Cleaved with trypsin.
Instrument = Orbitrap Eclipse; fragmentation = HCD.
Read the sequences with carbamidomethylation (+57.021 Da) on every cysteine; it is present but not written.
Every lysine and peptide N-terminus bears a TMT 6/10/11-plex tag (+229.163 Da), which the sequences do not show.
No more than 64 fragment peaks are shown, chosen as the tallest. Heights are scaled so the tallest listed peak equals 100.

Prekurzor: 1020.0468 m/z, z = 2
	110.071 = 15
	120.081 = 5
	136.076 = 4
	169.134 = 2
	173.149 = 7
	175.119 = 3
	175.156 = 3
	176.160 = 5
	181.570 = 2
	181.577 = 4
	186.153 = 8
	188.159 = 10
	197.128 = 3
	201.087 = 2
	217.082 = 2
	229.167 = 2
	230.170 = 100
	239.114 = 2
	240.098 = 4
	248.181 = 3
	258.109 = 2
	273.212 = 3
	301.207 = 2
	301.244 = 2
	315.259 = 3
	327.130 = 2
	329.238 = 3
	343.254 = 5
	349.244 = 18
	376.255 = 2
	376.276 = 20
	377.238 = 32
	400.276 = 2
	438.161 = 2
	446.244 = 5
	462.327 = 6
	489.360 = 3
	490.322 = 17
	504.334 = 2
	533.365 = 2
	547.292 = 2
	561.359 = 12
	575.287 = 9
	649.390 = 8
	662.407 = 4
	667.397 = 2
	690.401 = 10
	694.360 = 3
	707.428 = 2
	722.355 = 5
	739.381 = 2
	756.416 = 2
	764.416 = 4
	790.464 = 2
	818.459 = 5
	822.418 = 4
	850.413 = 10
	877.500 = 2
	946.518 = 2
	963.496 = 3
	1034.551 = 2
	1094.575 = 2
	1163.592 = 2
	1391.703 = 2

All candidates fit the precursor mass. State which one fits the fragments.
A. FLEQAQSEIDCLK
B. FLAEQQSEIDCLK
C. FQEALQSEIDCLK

(B)
Matched fragment ions of the b and y series: 10 for A, 12 for B and 9 for C.

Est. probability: 99%
Fragment ions:
| m/z | ion |
|---|---|
| 120.08 | imm F |
| 230.17 | intact tag |
| 349.24 | a1 |
| 376.28 | y1 |
| 377.24 | b1 |
| 462.33 | a2 |
| 489.36 | y2 |
| 490.32 | b2 |
| 533.37 | a3 |
| 547.29 | y7++ |
| 561.36 | b3 |
| 649.39 | y3 |
| 662.41 | a4 |
| 690.40 | b4 |
| 764.42 | y4 |
| 790.46 | a5 |
| 818.46 | b5 |
| 877.50 | y5 |
| 946.52 | b6 |